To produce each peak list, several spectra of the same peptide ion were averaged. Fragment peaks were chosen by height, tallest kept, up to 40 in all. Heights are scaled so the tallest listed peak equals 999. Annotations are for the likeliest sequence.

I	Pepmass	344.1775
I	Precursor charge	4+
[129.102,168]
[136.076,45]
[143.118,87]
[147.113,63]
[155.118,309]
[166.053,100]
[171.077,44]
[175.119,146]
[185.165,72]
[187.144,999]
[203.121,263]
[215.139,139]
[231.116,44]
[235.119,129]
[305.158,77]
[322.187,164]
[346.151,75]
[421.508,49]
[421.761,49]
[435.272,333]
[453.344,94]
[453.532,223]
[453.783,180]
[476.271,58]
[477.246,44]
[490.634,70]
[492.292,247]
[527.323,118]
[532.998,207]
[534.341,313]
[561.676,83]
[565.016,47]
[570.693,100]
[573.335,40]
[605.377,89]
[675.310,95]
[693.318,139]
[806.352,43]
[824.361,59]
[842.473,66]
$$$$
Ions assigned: y1 +R at 175.119, y2 +F at 322.187, y3 +I at 435.272, y4 +V at 534.341, b2 +HP at 235.119, b4 +EL at 477.246, b6 +TD at 693.318, y2-NH3 at 305.158, b3-H2O at 346.151, b6-H2O at 675.310
Likeliest peptide: HPELTDM[+15.9949]VIFR
Estimated probability: 99%
Molecular formula: C61H96N16O18S
Intensity explained: 27%
Bonds covered: 7 of 10
Taxon: Escherichia coli
Stretches of unproven order: H1-P2, E3-L4, T5-D6

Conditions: Species sampled: Escherichia coli. Acquired with HCD fragmentation.